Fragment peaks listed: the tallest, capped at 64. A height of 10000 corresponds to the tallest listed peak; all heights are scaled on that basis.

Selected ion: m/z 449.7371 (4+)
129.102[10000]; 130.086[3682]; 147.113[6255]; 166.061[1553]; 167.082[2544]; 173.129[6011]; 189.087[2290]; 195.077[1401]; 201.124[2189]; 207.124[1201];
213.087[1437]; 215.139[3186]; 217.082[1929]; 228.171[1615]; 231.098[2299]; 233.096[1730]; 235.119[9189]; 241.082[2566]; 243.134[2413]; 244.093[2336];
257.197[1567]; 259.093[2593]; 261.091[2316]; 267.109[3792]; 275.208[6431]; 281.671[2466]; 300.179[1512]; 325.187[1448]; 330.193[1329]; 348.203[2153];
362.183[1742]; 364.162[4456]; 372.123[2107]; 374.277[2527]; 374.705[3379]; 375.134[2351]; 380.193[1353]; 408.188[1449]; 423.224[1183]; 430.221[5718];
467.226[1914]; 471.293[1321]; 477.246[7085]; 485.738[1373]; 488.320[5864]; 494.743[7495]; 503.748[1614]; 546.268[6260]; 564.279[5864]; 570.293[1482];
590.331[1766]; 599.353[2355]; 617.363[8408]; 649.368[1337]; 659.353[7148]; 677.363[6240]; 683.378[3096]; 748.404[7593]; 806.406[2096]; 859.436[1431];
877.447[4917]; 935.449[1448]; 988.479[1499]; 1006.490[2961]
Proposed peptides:
- LPHELSLEEMENVKK (prob. 99%)
Modified residues: none | Formula: C78H130N20O26S | Theoretical neutral mass: 1794.9186 Da | Explained intensity: 83% | Cleavages seen: 12 of 14 | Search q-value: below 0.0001 | Taxon: Sulfurospirillum multivorans | Residues the ladder does not order: L1-H3
Peaks accounted for: 129.102 (y(1)-H2O); 130.086 (y(1)-NH3); 147.113 (y(1)); 173.129 (internal-LS-CO); 201.124 (internal-LS); 207.124 (internal-PH-CO); 215.139 (internal-EL-CO); 228.171 (internal-VK); 231.098 (internal-EE-CO); 233.096 (internal-EM-CO); 235.119 (internal-PH); 241.082 (internal-EE-H2O); 243.134 (internal-EL); 244.093 (internal-EN); 257.197 (y(2)-H2O); 259.093 (internal-EE); 261.091 (internal-EM); 267.109 (internal-HE); 275.208 (y(2)); 300.179 (y(5)-H2O++); 330.193 (b(3)-H2O); 348.203 (b(3)); 362.183 (internal-HEL-H2O); 364.162 (internal-PHE); 374.277 (y(3)); 374.705 (y(6)++); 375.134 (internal-MEN); 380.193 (internal-HEL); 430.221 (y(7)-H2O++); 467.226 (internal-HELS); 471.293 (y(4)-NH3); 477.246 (b(4)); 488.320 (y(4)); 494.743 (y(8)-H2O++); 503.748 (y(8)++); 564.279 (internal-PHELS); 590.331 (b(5)); 599.353 (y(5)-H2O); 617.363 (y(5)); 649.368 (a(6)); 659.353 (b(6)-H2O); 677.363 (b(6)); 748.404 (y(6)); 859.436 (y(7)-H2O); 877.447 (y(7)); 988.479 (y(8)-H2O); 1006.490 (y(8))

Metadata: The study covers Sulfurospirillum multivorans and Sulfurospirillum cavolei NBRC 109482. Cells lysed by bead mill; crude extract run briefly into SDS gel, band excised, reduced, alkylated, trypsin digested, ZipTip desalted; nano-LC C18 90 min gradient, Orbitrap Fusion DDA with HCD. Conditions of this sample: material: cells; extract: crude extract, short SDS gel cleanup. The digesting enzyme was trypsin. Fragment spectra were generated by HCD and measured on Orbitrap Fusion.